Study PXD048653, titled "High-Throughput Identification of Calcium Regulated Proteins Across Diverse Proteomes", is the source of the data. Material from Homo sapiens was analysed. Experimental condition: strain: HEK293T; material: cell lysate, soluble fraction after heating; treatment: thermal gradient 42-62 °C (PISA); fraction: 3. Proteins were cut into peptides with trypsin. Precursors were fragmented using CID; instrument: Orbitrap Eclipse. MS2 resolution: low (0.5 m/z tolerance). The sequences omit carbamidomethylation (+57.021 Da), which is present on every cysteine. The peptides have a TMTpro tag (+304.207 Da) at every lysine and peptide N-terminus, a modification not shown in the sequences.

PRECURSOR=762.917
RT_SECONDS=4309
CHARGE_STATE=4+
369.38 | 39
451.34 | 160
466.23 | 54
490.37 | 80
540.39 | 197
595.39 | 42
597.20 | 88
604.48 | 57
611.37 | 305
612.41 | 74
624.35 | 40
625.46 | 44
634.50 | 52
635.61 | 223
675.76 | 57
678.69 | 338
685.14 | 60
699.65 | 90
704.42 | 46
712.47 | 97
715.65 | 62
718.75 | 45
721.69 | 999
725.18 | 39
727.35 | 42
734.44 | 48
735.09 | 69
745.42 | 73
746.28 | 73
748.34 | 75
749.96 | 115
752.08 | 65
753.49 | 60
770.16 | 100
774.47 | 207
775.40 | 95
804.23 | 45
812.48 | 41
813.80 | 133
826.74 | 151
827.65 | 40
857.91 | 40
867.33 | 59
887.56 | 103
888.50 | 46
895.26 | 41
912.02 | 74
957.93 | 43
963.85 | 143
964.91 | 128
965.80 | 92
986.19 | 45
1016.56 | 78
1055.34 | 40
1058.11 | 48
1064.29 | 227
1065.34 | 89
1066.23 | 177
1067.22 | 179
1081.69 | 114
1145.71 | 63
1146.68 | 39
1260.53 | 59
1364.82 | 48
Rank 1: KNLDSTTVAIHDEEIYCK [0.99]
Modified residues: only the fixed ones | Molecular formula: C115[13C]21H221N27[15N]6O42S | Calculated mass: 3047.6419 Da | Matched intensity: 57% | Cleavages seen: 14 of 17 | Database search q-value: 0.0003 | Neutral mass: 3047.639 Da
Annotated peaks:
369.38 → b1²⁺
451.34 → y1
540.39 → b4²⁺
597.20 → b11³⁺
611.37 → y2
612.41 → y2 iso1
634.50 → b6²⁺
635.61 → b12³⁺
678.69 → b13³⁺
685.14 → b7²⁺
699.65 → y8²⁺
721.69 → b14³⁺
734.44 → b8²⁺
770.16 → b9²⁺
774.47 → y3
775.40 → y3 iso1
813.80 → b16³⁺
826.74 → b10²⁺
887.56 → y4
888.50 → y4 iso1
895.26 → b11²⁺
1016.56 → y5
1081.69 → b14²⁺
1145.71 → y6
1146.68 → y6 iso1